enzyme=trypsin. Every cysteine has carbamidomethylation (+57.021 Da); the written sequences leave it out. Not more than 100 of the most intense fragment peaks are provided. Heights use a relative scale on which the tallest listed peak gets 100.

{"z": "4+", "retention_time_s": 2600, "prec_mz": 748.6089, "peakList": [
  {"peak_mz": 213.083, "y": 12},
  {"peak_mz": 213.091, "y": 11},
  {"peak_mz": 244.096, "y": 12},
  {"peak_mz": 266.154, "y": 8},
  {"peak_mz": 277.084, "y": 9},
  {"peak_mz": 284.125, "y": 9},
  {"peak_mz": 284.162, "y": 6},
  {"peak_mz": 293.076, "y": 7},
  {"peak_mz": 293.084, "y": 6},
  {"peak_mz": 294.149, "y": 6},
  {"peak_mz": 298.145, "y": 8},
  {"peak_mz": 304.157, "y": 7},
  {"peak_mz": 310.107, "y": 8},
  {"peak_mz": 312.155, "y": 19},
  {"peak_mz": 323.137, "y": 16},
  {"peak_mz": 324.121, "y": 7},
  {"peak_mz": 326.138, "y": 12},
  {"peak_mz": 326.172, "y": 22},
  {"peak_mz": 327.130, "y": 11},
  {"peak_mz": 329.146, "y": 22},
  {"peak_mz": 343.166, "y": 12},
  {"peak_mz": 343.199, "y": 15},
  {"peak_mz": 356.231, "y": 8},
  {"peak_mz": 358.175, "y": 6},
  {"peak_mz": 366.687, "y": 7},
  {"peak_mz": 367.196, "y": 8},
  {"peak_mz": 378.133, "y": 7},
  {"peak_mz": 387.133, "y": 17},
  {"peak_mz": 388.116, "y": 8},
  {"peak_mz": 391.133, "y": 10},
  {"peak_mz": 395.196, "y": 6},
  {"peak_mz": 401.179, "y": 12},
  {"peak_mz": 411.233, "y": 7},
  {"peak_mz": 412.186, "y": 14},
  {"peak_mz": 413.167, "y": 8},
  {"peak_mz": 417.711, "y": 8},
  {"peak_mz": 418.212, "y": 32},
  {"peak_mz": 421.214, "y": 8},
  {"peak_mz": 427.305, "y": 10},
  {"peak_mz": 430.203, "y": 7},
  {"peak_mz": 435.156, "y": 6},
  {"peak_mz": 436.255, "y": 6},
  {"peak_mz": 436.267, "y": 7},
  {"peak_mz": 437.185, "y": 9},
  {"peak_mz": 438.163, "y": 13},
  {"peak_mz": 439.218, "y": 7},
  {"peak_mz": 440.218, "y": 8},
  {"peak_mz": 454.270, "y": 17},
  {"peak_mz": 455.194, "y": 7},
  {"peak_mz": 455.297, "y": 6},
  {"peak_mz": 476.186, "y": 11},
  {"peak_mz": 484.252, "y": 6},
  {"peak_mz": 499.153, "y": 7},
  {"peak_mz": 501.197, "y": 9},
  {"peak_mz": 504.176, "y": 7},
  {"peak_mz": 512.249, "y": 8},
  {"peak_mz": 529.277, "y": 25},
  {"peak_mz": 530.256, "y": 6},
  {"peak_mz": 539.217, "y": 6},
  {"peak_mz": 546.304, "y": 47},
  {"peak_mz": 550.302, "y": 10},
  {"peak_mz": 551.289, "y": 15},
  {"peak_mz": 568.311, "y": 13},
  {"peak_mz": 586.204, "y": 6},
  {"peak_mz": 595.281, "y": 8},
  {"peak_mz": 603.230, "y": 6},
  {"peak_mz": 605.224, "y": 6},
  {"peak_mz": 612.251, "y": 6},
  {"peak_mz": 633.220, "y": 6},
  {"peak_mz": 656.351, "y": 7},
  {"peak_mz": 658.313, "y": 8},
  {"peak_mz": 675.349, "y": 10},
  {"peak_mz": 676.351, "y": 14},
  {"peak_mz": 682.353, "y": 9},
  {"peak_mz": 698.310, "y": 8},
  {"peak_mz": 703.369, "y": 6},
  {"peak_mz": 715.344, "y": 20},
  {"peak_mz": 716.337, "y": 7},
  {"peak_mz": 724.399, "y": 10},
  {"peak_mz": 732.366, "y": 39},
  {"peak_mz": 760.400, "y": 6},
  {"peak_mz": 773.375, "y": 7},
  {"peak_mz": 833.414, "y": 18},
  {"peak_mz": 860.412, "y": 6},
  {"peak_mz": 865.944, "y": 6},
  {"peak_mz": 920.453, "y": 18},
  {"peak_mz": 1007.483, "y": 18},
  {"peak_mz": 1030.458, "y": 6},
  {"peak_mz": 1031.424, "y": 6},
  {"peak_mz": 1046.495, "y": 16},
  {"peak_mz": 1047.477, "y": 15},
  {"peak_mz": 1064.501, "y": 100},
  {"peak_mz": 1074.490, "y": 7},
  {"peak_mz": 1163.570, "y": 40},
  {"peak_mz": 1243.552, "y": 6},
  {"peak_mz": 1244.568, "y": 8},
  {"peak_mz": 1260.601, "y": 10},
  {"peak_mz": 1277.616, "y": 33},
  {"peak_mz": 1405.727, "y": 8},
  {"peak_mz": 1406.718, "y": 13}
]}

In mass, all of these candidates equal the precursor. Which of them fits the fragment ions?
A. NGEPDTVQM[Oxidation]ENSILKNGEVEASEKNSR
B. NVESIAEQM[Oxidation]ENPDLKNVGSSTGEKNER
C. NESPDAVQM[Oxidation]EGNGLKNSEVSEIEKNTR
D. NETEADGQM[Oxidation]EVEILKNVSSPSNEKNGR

Candidate B.

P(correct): 0.99
Assignments: 1064.501 [y10+] | 546.304 [y4+] | 1163.570 [y11+] | 732.366 [y6+] | 1277.616 [y12+] | 418.212 [y3+] | 529.277 [y4-NH3+] | 326.172 [internal PDL] | 329.146 [internal AEQ] | 715.344 [y6-NH3+] | 920.453 [y8+] | 833.414 [y7+] | 1007.483 [y9+] | 454.270 [internal PDLK] | 1046.495 [y10-H2O+] | 1047.477 [y10-NH3+] | 412.186 [b4-H2O+] | 568.311 [internal PDLKN] | 1406.718 [y13+ 13C] | 326.138 [b3-NH3+] | 244.096 [internal EN] | 401.179 [y3-NH3+] | 343.166 [b3+] | 476.186 [internal AEQM[Oxidation]] | 213.091 [internal PD] | 1260.601 [y12-NH3+] | 391.133 [internal M[Oxidation]EN] | 675.349 [y5+] | 1405.727 [y13+] | 440.218 [internal NPDL] | 356.231 [internal LKN] | 658.313 [y5-NH3+] | 413.167 [b4-NH3+] | 430.203 [b4+] | 304.157 [y2+] | 366.687 [y6++] | 703.369 [y13++] | 865.944 [y16++] | 1243.552 [b11-H2O+] | 358.175 [y6-NH3++]